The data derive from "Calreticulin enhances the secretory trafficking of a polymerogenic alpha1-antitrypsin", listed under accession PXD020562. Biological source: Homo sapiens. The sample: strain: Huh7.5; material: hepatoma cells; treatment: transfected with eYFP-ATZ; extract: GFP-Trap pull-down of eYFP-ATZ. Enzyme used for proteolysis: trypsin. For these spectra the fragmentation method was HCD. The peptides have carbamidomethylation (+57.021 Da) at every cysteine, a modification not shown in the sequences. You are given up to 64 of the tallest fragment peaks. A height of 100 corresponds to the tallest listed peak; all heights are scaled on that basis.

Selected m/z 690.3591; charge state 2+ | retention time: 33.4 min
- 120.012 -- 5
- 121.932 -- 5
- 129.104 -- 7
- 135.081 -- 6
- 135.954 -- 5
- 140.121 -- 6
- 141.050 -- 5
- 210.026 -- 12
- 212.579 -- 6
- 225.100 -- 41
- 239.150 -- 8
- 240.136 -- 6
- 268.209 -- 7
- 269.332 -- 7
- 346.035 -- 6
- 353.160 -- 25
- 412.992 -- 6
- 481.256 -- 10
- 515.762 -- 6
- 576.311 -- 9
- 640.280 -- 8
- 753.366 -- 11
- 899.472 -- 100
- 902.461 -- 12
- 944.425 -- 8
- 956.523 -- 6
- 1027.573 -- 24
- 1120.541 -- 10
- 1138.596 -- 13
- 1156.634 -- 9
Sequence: SHQKPPQGMEIK [90%]
Mods: none
Molecular formula: C59H98N18O18S
Precursor error: +0.7 ppm
Share of listed intensity explained: 59%
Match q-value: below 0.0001
Protein's organism: Homo sapiens
Neutral mass: 1378.704 Da
Order not fixed by the main ion series: S1-H2, P5-K12
Marked peaks: 899.47 y8; 225.10 b2; 353.16 b3; 1027.57 y9; 1138.60 y10-NH3; 481.26 b4; 640.28 int(PPQGME); 129.10 y1-H2O